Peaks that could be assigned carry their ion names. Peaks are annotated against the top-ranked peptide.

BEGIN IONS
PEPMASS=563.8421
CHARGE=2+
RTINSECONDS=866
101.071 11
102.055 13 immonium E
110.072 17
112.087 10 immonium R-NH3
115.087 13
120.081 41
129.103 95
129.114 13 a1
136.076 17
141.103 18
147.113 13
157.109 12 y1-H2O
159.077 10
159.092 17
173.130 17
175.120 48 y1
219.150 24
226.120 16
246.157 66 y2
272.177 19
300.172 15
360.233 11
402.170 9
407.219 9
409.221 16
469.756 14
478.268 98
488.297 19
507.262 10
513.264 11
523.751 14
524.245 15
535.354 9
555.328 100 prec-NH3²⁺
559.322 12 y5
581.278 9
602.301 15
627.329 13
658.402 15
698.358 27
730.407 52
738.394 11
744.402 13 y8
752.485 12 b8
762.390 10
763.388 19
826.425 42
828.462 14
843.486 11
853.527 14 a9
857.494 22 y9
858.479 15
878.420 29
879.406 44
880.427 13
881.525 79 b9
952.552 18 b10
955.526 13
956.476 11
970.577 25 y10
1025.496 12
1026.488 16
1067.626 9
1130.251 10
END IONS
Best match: RLLAGGLAEAR - confident
Theoretical neutral mass: 1125.6618 Da; Mass error: +6.9 ppm; From protein: Riboflavin biosynthesis protein (DEACI_0963, A0A8S0WQC4); Observed mass: 1125.670 Da

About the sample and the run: Sample from Acididesulfobacillus acetoxydans. Sample conditions: strain: DSM 29876; material: cells; medium: anoxic basal medium with glycerol and yeast extract; time: mid-exponential phase; treatment: sulfate as electron acceptor (20 mM sulfate). Digestion was done with trypsin. Tandem mass spectra were obtained on Orbitrap Exploris 480 by means of HCD fragmentation.